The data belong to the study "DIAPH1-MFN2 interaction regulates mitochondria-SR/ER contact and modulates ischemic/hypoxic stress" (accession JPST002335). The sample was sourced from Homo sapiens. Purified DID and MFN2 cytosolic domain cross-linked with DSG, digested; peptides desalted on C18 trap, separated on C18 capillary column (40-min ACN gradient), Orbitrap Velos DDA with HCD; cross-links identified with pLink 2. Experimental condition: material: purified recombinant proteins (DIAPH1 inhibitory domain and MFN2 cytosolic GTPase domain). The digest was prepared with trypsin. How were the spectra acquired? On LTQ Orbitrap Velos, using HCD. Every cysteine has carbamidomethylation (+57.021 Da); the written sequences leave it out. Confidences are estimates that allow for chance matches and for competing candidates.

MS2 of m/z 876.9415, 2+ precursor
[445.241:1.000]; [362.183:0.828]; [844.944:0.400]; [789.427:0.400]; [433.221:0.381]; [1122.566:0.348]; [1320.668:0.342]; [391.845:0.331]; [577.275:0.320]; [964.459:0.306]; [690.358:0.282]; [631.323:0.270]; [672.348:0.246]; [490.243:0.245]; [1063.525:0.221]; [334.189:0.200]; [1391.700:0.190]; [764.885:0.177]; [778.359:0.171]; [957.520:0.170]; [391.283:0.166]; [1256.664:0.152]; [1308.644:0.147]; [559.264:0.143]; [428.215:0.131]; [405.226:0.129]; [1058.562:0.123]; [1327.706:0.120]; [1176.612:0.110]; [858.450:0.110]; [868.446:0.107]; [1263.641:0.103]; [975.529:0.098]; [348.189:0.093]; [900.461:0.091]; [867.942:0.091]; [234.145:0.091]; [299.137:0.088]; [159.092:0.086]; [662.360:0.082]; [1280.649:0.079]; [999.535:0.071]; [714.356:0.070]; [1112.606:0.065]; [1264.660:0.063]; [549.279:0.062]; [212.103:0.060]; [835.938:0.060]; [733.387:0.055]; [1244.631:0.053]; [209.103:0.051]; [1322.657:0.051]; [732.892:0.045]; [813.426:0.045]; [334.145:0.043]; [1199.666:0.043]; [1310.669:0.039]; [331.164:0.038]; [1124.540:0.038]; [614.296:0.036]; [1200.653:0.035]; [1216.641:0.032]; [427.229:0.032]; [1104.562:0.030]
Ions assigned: 234.145 is y2 +SK, 348.189 is y3 +N, 445.241 is y4 +P, 631.323 is y5 +W, 778.359 is y6 +M(+15.99), 964.459 is y8 +SV, 1063.525 is y9 +V, 1176.612 is y10 +L, 1263.641 is y11 +S, 1320.668 is y12 +G, 1391.700 is y13 +A, 764.885 is y14++ +H, 362.183 is b3 +(-17.03)-QLH, 433.221 is b4 +A, 490.243 is b5 +G, 577.275 is b6 +S, 690.358 is b7 +L, 789.427 is b8 +V, 975.529 is b10 +SV, 1122.566 is b11 +M(+15.99), 1308.644 is b12 +W, 331.164 is y3-NH3, 427.229 is y4-H2O, 428.215 is y4-NH3, 614.296 is y5-NH3, 714.356 is y6-CH4SO, 813.426 is y7-CH4SO, 900.461 is y8-CH4SO, 999.535 is y9-CH4SO, 1112.606 is y10-CH4SO, 1256.664 is y12-CH4SO, 1327.706 is y13-CH4SO, 559.264 is b6-H2O, 672.348 is b7-H2O, 858.450 is b9-H2O, 957.520 is b10-H2O, 1058.562 is b11-CH4SO, 1104.562 is b11-H2O, 334.189 is a3, 405.226 is a4, 549.279 is a6, 662.360 is a7, 1280.649 is a12, 844.944 is precursor-CH4SO++, 867.942 is precursor-H2O++, 209.103 is int(HA), 212.103 is int(PN), 299.137 is int(PNS), 334.145 is int(SVM(+15.99)), 159.092 is imm W, 868.446 is precursor-H2O++ isotope
Candidate: (-17.03)-QLHAGSLVSVM(+15.99)WPNSK [99%]
Molecular formula: C78H121N21O23S | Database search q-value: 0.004 | From protein: Mitofusin-2 (MFN2, O95140) | Organism: Homo sapiens | Stretches of unproven order: Q1-L2, S9-V10, S15-K16